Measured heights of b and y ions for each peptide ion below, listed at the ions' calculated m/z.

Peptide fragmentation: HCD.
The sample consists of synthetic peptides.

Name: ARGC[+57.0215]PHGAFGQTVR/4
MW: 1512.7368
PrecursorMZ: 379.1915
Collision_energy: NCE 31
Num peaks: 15
175.119 27 y1
228.146 1 b2
274.187 21 y2
285.167 2 b3
340.158 33 b6^2
368.669 97 b7^2
375.235 36 y3
404.188 100 b8^2
445.198 10 b4
477.722 17 b9^2
503.294 3 y4
506.233 13 b10^2
679.309 4 b6
736.331 1 b7
807.368 2 b8

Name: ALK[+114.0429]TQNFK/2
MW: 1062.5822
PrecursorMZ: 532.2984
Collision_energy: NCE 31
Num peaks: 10
147.113 15 y1
185.128 20 b2
294.181 15 y2
408.224 18 y3
427.266 32 b3
440.238 41 y6^2
496.780 25 y7^2
536.283 14 y4
637.330 100 y5
879.468 80 y6

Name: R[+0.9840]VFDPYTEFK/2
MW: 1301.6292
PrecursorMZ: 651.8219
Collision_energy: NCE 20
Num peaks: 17
147.113 8 y1
257.161 51 b2
294.181 15 y2
392.697 9 y6^2
404.229 11 b3
423.224 6 y3
450.211 1 y7^2
519.256 11 b4
523.745 53 y8^2
573.279 16 y9^2
687.335 3 y5
784.388 74 y6
899.415 43 y7
1009.463 3 b8
1046.483 100 y8
1145.551 5 y9
1156.531 2 b9

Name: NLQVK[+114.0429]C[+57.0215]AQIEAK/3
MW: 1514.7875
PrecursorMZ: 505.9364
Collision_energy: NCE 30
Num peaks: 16
147.113 77 y1
218.150 66 y2
228.134 57 b2
294.671 9 y5^2
347.193 39 y3
356.193 41 b3
455.261 14 b4
460.277 52 y4
531.274 82 y8^2
580.808 77 y9^2
588.335 71 y5
644.838 28 y10^2
659.372 55 y6
819.403 100 y7
1061.541 24 y8
1160.609 10 y9

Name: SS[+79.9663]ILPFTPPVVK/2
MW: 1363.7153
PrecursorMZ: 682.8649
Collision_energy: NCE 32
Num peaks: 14
147.113 2 y1
246.181 2 y2
255.038 2 b2
368.122 70 b3
442.302 2 y4
442.766 18 y8^2
481.206 1 b4
499.308 6 y9^2
539.355 43 y5
639.349 4 y11^2
640.403 13 y6
787.471 8 y7
884.524 100 y8
997.608 18 y9